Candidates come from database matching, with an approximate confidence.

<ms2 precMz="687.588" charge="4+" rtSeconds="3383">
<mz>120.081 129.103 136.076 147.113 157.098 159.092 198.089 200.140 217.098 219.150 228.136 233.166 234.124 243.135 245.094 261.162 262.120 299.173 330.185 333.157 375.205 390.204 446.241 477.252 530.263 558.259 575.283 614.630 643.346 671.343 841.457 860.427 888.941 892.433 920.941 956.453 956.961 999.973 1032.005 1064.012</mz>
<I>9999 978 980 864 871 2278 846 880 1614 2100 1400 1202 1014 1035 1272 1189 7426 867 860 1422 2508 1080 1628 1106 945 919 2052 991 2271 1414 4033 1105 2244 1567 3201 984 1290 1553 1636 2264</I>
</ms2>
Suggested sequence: FNLFVGASAGPEENRWAEHDM(ox)IIK (confidence 0.90)
PTMs: oxidation on M21 | Formula: C123H183N33O37S | Intensity explained: 65% | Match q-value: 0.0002 | Precursor neutral mass: 2746.323 Da
Annotation: Imm-F 120.081 | y(1)-H2O 129.103 | y(1) 147.113 | int VG 157.098 | Imm-W 159.092 | int NL-CO 200.140 | int NL 228.136 | int LF-CO 233.166 | a(2) 234.124 | b(2)-NH3 245.094 | int LF 261.162 | b(2) 262.120 | b(3) 375.205 | y(14)-CH4SO++ 860.427 | y(15)-CH4SO++ 888.941 | y(14)++ 892.433 | y(15)++ 920.941 | y(16)++ 956.453 | y(16)++ isotope 956.961 | y(17)++ 999.973 | y(19)-CH4SO++ 1032.005 | y(19)++ 1064.012

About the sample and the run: Sample source (organism): Saccharomyces cerevisiae. Conditions of this sample: material: mitochondria; genotype: fmp40 deletion; method: Orbitrap Exploris 480, DDA positive mode. Proteolytic enzyme: trypsin. Ion dissociation was performed by HCD.